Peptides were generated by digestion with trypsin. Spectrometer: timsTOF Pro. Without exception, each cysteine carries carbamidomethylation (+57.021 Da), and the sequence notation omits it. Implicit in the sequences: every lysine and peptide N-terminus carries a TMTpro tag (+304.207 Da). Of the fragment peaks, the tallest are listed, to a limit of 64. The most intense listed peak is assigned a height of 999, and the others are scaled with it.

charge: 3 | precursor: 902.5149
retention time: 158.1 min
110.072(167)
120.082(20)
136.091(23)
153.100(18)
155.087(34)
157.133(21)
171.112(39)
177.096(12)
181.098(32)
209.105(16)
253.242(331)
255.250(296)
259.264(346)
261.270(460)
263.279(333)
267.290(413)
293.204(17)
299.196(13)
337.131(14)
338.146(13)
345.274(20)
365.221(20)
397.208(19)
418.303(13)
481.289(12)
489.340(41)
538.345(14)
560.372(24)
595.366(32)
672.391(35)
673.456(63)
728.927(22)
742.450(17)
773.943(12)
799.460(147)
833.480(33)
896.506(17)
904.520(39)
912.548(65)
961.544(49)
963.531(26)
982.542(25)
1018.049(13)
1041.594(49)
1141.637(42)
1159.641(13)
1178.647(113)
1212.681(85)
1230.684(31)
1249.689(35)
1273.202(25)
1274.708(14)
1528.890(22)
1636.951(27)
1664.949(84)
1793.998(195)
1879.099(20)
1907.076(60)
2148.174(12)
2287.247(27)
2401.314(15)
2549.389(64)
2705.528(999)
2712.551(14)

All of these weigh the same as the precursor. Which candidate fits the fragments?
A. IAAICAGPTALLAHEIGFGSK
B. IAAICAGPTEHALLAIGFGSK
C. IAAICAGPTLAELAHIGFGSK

A

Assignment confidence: near certain, 99%
Fragment matches:
538.345,y2
595.366,y3
742.450,y4
799.460,y5
912.548,y6
1041.594,y7
1178.647,y8
1249.689,y9
773.943,y12^2+
418.303,b1
489.340,b2
560.372,b3
673.456,b4
833.480,b5
904.520,b6
961.544,b7
1159.641,b9
1230.684,b10
1664.949,b14
1793.998,b15
1907.076,b16
982.542,b17^2+
1528.890,y12-H2O
1141.637,b9-H2O
1212.681,b10-H2O
1636.951,a14
896.506,precursor-H2O^3+
2705.528,precursor
338.146,AHE internal
110.072,H immonium
120.082,F immonium